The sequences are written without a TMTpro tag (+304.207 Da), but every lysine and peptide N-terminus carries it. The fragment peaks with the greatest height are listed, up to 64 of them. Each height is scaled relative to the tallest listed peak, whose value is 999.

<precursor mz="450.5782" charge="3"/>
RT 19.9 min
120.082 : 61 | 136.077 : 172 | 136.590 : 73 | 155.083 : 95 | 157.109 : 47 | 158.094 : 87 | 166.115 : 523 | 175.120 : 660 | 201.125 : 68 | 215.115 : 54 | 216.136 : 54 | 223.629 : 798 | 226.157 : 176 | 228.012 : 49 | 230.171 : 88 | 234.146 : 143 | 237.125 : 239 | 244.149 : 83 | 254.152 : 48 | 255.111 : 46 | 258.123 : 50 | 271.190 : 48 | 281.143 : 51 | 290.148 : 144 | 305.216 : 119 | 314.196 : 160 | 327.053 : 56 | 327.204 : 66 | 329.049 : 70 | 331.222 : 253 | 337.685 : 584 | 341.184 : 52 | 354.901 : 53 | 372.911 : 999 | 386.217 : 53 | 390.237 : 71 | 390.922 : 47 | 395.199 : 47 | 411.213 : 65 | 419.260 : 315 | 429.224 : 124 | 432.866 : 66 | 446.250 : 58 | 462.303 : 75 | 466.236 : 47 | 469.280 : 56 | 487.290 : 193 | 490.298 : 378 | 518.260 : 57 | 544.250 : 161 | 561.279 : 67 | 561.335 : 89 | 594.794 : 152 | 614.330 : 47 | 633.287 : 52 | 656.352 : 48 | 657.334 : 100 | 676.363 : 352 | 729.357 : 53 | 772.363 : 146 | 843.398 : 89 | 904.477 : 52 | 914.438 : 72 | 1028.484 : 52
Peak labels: 175.120 = y1 +R; 331.222 = y2 +R; 166.115 = y2++; 446.250 = y3 +D; 223.629 = y3++; 561.279 = y4 +D; 281.143 = y4++; 337.685 = y5++ +L; 395.199 = y6++ +D; 466.236 = y8++ +AA; 419.260 = b1 +N; 490.298 = b2 +A; 561.335 = b3 +A; 676.363 = b4 +D; 904.477 = b6 +LD; 157.109 = y1-H2O; 158.094 = y1-NH3; 314.196 = y2-NH3; 429.224 = y3-NH3; 215.115 = y3-NH3++; 544.250 = y4-NH3; 656.352 = y5-H2O; 657.334 = y5-NH3; 772.363 = y6-NH3; 843.398 = y7-NH3; 914.438 = y8-NH3; 462.303 = a2; 305.216 = intact tag
ID: NAADLDDRR
How sure: 99%
Mods: only the fixed ones; Formula: C48[13C]7H93N17[15N]2O20; Calculated monoisotopic mass: 1348.7020 Da; Precursor error: +8.0 ppm; Share of listed intensity explained: 59%; Bond coverage: 8 of 8; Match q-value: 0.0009; Protein's organism: Mus musculus; Residues the ladder does not order: none

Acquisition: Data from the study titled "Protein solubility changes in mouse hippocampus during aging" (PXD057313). Species sampled: Mus musculus. Experimental condition: run type: fraction series; material: hippocampus; fraction: 14. The digestion used trypsin. Tandem mass spectra were obtained on Orbitrap Exploris 480 by means of HCD fragmentation.